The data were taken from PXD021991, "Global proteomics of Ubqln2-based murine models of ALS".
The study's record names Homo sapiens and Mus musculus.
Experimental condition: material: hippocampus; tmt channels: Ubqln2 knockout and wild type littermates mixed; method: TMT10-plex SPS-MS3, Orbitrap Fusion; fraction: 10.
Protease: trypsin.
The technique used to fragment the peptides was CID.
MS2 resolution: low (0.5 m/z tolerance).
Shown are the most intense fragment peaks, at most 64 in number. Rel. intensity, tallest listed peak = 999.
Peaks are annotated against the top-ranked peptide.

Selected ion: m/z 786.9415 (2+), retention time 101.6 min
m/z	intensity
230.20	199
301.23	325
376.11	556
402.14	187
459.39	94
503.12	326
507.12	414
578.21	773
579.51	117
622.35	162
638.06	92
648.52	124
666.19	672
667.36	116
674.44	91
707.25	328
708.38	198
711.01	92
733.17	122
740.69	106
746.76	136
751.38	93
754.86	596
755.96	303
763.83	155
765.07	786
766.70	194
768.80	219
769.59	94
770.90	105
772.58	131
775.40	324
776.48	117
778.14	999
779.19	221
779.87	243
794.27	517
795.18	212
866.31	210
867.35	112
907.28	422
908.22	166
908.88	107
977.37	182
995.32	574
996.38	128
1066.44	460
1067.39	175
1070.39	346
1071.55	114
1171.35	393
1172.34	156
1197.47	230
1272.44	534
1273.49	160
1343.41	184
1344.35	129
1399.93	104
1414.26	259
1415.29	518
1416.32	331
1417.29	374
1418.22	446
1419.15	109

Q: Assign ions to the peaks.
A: {"376.11": "y1 +K(tmt)", "507.12": "y2 +M", "578.21": "y3 +A", "707.25": "y4 +E", "794.27": "y5 +S", "907.28": "y6 +L", "1070.39": "y7 +Y", "1171.35": "y8 +T", "1272.44": "y9 +T", "301.23": "b1 +(tmt)-A", "402.14": "b2 +T", "503.12": "b3 +T", "666.19": "b4 +Y", "866.31": "b6 +LS", "995.32": "b7 +E", "1066.44": "b8 +A", "1197.47": "b9 +M", "977.37": "b7-H2O", "778.14": "prec-H2O 2+", "667.36": "b4 iso1", "708.38": "y4 iso1", "795.18": "y5 iso1", "867.35": "b6 iso1", "908.22": "y6 iso1", "996.38": "b7 iso1", "1067.39": "b8 iso1", "1071.55": "y7 iso1", "1172.34": "y8 iso1", "1273.49": "y9 iso1"}

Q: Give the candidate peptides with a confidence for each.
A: (tmt)-ATTYLSEAMK(tmt) (almost certain)

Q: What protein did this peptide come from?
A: Nuclear receptor-binding factor 2 (Nrbf2, Q8VCQ3, Mus musculus), residues 37 to 46.